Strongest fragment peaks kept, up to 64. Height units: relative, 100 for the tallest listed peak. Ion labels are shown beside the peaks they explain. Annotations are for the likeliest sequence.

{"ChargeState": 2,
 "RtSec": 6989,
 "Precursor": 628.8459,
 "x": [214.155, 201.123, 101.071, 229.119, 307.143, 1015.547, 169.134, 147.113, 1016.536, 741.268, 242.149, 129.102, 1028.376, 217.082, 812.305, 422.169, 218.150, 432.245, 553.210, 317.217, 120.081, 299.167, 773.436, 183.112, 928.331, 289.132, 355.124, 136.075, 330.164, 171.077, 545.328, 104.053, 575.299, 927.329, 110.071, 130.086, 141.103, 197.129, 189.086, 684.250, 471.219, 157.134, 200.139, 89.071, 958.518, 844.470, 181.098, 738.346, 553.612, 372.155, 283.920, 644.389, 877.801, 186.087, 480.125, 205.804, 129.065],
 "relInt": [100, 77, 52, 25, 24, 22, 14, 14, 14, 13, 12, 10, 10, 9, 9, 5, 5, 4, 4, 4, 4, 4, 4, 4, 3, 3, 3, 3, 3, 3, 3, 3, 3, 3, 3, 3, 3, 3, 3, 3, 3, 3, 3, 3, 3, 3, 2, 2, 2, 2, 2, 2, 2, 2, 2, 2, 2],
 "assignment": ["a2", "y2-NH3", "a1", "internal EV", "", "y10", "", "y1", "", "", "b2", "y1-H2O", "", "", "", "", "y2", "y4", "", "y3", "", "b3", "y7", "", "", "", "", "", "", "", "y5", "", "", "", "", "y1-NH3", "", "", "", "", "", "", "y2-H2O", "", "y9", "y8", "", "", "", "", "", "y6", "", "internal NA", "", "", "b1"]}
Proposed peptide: (+57.02)-AIGNAEVIDVAK
P(correct): 0.90
Mods: carbamidomethylation on the N-terminus; Formula: C54H93N15O19; Theoretical neutral mass: 1255.6772 Da; Intensity explained: 66%; Bonds covered: 11 of 11; Protein match: Flavodoxin (fldA, Q9ZK53); Taxon: Helicobacter pylori; Precursor neutral mass: 1255.677 Da

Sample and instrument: Sample conditions: organism: Helicobacter pylori. Digestion of the proteins employed trypsin.